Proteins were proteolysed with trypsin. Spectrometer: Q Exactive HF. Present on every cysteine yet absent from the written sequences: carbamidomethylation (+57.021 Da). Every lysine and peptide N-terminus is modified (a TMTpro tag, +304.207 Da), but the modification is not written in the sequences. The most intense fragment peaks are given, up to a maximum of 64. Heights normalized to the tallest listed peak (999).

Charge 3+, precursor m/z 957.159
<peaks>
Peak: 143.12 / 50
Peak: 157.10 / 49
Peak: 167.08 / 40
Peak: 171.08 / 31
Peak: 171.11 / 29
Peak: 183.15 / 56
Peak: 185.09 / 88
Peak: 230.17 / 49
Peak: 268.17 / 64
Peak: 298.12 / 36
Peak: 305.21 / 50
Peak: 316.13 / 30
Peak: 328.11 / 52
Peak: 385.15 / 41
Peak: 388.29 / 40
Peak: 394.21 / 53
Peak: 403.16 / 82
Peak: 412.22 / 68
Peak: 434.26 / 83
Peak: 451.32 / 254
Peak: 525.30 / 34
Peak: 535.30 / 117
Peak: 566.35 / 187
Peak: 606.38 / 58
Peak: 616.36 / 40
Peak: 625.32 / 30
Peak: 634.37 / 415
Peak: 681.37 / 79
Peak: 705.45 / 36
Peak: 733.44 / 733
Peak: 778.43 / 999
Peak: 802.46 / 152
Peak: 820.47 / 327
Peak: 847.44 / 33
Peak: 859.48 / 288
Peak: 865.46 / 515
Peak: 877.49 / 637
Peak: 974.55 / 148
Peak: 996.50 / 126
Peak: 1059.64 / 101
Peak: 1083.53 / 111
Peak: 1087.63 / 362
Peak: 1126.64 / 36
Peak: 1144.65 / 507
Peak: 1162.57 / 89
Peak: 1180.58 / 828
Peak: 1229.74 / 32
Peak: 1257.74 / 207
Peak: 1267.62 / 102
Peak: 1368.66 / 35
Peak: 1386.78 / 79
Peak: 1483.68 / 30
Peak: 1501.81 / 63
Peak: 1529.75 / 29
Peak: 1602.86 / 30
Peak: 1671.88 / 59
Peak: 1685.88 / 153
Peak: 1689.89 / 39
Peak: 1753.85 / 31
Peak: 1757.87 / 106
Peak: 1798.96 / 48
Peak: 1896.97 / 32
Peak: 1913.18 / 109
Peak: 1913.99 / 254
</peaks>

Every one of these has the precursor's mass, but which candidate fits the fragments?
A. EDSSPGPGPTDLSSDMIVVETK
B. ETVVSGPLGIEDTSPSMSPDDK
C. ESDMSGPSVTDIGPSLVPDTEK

B fits best.

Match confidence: 0.99
Assignments: 143.12 int LG-CO | 157.10 int SP-CO | 167.08 int SP-H2O | 171.11 int LG | 185.09 int SP | 268.17 int GPL | 298.12 int PSM-H2O | 305.21 cleaved tag | 316.13 int PSM | 328.11 int PDD | 403.16 int SPSM | 434.26 b1 | 451.32 y1 | 535.30 b2 | 566.35 y2 | 606.38 a3 | 616.36 b3-H2O | 625.32 int PLGIED | 634.37 b3 | 681.37 y3 | 705.45 a4 | 733.44 b4 | 778.43 y4 | 802.46 b5-H2O | 820.47 b5 | 847.44 y5-H2O | 859.48 b6-H2O | 865.46 y5 | 877.49 b6 | 974.55 b7 | 996.50 y6 | 1059.64 a8 | 1083.53 y7 | 1087.63 b8 | 1126.64 b9-H2O | 1144.65 b9 | 1162.57 y8-H2O | 1180.58 y8 | 1229.74 a10 | 1257.74 b10 | 1267.62 y9 | 1368.66 y10 | 1386.78 b11 | 1483.68 y11 | 1501.81 b12 | 1602.86 b13 | 1671.88 b14-H2O | 1689.89 b14